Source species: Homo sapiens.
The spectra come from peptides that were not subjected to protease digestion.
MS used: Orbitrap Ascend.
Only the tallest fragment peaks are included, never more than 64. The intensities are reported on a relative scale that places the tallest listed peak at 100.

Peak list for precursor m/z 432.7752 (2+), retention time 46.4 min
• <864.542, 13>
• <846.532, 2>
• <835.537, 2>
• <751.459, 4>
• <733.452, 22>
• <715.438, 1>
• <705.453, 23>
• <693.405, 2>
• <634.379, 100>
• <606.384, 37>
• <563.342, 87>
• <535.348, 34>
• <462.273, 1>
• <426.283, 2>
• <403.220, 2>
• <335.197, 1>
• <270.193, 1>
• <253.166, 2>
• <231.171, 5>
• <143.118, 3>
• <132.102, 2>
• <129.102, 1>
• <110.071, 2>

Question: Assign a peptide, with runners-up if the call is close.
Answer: IRVGHAVL
Estimated probability: 99%

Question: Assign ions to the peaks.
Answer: immonium H = 110.071 | y1 = 132.102 | y2 = 231.171 | b2-NH3 = 253.166 | b2 = 270.193 | b4 = 426.283 | a5 = 535.348 | b5 = 563.342 | a6 = 606.384 | b6 = 634.379 | a7 = 705.453 | b7-H2O = 715.438 | b7 = 733.452 | y7 = 751.459 | parent = 864.542

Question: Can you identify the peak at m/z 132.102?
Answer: m/z 132.102 = y1; the last residue (L), charge 1+.

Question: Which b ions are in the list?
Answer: b2, b4, b5, b6 and b7.

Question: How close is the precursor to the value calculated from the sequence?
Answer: With a calculated m/z of 432.7743, the error comes to +2.0 ppm.

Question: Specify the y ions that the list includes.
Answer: y1, y2 and y7.